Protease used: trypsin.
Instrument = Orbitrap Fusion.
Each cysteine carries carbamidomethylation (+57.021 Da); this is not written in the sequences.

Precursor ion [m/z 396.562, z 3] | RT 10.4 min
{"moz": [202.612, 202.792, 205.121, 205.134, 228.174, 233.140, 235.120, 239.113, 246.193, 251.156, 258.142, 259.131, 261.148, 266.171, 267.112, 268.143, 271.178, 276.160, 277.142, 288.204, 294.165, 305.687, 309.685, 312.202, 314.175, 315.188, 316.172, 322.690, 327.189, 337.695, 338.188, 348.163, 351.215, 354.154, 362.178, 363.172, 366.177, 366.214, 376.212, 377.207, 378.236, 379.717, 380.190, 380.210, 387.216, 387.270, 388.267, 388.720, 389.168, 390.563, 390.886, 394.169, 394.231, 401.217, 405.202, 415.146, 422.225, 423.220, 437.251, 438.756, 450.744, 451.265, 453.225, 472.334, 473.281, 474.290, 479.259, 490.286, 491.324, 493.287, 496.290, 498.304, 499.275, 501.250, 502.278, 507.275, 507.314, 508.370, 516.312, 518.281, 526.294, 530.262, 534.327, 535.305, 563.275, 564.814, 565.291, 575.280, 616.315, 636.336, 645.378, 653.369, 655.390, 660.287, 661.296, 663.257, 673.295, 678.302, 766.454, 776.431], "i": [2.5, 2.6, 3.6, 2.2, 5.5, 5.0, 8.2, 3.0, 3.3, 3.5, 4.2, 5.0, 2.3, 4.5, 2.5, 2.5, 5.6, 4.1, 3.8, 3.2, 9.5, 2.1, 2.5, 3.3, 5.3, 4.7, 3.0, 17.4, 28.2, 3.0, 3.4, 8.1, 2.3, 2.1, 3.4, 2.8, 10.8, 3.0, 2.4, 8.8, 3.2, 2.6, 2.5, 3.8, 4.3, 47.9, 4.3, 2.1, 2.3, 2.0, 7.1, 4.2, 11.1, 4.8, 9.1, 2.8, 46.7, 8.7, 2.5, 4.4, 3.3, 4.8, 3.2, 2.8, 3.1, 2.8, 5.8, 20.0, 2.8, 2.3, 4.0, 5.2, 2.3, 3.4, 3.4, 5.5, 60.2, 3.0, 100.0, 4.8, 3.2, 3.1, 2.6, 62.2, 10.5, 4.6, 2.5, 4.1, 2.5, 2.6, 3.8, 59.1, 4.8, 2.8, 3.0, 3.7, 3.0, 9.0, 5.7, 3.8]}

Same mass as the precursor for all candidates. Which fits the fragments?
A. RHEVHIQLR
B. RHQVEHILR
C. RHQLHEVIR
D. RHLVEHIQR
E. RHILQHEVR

Choice C (RHQLHEVIR). Matched ions (b and y): 3 for A, 6 for B, 10 for C, 1 for D and 1 for E.

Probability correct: 99%
Matched peaks:
y4: 516.312
b4: 535.305
a4: 507.314
y5: 653.369
y3: 387.270
b3: 422.225
y5++: 327.189
a3: 394.231
int. HEV: 366.177
b2: 294.165
b3-NH3: 405.202
int. HEV-H2O: 348.163
prec-NH3+++: 390.886
int. LHEV: 479.259
y6: 766.454
y2-NH3: 271.178
y4-H2O: 498.304
b4-NH3: 518.281
a2: 266.171
y7-H2O++: 438.756
b2-H2O: 276.160
b2-NH3: 277.142
int. LHE-H2O: 362.178
b7++: 450.744
y2: 288.204
b3-H2O++: 202.612
int. LHE: 380.190
prec-H2O+++: 390.563